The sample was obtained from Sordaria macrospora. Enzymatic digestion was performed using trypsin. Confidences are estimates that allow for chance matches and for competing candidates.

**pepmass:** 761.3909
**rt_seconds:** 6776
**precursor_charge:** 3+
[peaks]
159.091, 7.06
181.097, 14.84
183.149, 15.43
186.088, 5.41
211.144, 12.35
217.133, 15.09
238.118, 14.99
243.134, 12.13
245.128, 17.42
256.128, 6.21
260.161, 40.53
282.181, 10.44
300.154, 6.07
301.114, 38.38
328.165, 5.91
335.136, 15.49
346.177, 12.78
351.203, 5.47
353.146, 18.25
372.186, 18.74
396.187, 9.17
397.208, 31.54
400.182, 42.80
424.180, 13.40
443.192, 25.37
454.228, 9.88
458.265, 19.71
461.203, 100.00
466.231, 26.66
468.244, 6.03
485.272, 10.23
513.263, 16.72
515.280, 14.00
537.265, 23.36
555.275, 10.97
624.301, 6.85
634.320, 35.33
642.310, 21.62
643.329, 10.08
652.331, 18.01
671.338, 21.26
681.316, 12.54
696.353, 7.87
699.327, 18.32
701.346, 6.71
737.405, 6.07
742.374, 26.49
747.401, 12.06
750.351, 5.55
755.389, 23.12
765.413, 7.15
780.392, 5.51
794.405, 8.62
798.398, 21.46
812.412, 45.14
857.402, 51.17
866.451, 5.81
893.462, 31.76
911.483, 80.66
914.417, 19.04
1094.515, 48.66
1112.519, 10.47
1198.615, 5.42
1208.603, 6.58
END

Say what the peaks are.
{"260.161": "y(2) +IQ", "458.265": "y(4) +PT", "515.280": "y(5) +G", "701.346": "y(7) +AD", "186.088": "b(3) +GGA", "301.114": "b(4) +D", "400.182": "b(5) +V", "513.263": "b(6) +I", "642.310": "b(7) +E", "755.389": "b(8) +L", "812.412": "b(9) +G", "911.483": "b(10) +V", "243.134": "y(2)-NH3", "624.301": "b(7)-H2O", "794.405": "b(9)-H2O", "893.462": "b(10)-H2O", "372.186": "a(5)", "485.272": "a(6)", "238.118": "internal GPT-H2O", "256.128": "internal GPT", "282.181": "internal PIA", "300.154": "internal ELG", "328.165": "internal PFT-H2O", "346.177": "internal PFT", "397.208": "internal DPIA", "454.228": "internal PIADG", "461.203": "internal PFTD", "671.338": "internal PFTDPI"}

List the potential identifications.
GGADVIELGVPFTDPIADGPTIQ, probability 99%